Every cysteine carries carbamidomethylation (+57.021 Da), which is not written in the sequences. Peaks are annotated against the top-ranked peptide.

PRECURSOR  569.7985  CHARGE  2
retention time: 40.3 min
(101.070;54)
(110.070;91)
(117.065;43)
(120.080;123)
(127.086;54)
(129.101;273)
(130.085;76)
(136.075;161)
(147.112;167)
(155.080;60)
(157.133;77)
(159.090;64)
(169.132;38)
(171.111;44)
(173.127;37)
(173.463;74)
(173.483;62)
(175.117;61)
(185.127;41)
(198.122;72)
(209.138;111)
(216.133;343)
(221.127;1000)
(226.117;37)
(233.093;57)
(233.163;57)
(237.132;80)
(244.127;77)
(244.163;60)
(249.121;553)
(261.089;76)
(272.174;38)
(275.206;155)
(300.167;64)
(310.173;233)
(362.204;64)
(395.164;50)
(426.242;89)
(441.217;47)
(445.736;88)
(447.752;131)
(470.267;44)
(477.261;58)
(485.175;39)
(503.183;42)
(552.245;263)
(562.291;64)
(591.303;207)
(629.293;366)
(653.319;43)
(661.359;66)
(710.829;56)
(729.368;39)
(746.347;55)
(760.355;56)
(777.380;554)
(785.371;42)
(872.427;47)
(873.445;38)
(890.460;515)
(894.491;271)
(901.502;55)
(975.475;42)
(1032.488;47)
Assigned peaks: y1 +K 147.112, y2 +K 275.206, y4 +SD 477.261, y5 +N 591.303, y6 +W 777.380, y7 +I 890.460, y7^2 445.736, b2 +TF 249.121, b3 +I 362.204, y1-H2O 129.101, y1-NH3 130.085, y6-NH3 760.355, y7-NH3 873.445, a2 221.127, internal DK-CO 216.133, internal DK 244.127, internal IW-CO 272.174, internal IW 300.167, internal WNSD 503.183, imm F 120.080, imm W 159.090
Proposed peptide: TFIWNSDKK [99%]
PTMs: none
Formula: C53H79N13O15
Monoisotopic mass: 1137.5819 Da
Mass error: +0.5 ppm
Intensity explained: 56%
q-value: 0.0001
From protein: Sodium/potassium-transporting ATPase subunit beta (H4Q32_012121, A0ABQ8ML33)
Protein positions: 13-21
Taxon: Labeo rohita

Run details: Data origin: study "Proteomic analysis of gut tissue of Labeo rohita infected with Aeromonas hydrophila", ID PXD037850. organism=Labeo rohita. Recorded for this sample: material: intestine tissue; treatment: vehicle (PBS injection); time: 48 hours post infection. Digested with trypsin. MS/MS on Orbitrap Fusion, fragmentation by HCD.